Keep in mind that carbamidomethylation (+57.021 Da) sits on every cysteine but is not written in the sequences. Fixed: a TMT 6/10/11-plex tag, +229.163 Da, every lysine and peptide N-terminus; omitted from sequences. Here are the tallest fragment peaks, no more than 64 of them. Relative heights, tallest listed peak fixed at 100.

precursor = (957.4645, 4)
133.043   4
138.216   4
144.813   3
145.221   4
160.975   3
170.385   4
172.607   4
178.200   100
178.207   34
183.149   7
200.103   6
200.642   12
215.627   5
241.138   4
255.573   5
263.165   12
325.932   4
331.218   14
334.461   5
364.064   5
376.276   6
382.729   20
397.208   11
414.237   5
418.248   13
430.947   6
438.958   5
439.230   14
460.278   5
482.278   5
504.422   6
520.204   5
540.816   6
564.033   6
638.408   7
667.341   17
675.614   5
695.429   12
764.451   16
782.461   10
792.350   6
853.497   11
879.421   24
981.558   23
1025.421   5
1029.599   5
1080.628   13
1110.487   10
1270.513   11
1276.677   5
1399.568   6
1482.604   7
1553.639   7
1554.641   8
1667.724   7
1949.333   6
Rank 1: TPPLGSAQVPLADCVLTFLAM[+15.9949]ECACPDIDTYR [90%]
Modifications: oxidation on M21
Molecular formula: C163[13C]4H265N40[15N]O53S4
Calculated mass: 3825.8289 Da
Precursor error: +0.0 ppm
Share of listed intensity explained: 39%
Backbone bonds with an ion: 13 of 31
Source protein: Indolethylamine N-methyltransferase (Inmt, P40936)
Location: 147-178
Precursor neutral mass: 3825.829 Da
Order not fixed by the main ion series: P2-L4, P10-M21, A24-C25, P26-D27, I28-D29, T30-R32
Assignments: 879.421 [y7]; 981.558 [b8]; 667.341 [y5]; 764.451 [b6-H2O]; 331.218 [b1]; 439.230 [y3]; 1080.628 [b9]; 695.429 [b5]; 397.208 [internal-PLAD]; 853.497 [b7]; 1270.513 [y10]; 1110.487 [y9]; 782.461 [b6]; 1554.641 [y13-CH4SO M+1]; 1482.604 [y12-CH4SO]; 638.408 [b4]; 1553.639 [y13-CH4SO]; 1399.568 [y11]; 133.043 [immonium C(cam)]

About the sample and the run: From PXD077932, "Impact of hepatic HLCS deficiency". The sample was taken from Mus musculus. Conditions of this sample: run type: fraction series; material: liver; genotype: Hlcs floxed; time: 24 h fasted; tmt mix: eGFP-injected control and iCre-injected Hlcs liver knockout; fraction: 10. Digestion: trypsin. Acquisition details: instrument Orbitrap Fusion Lumos, fragmentation HCD.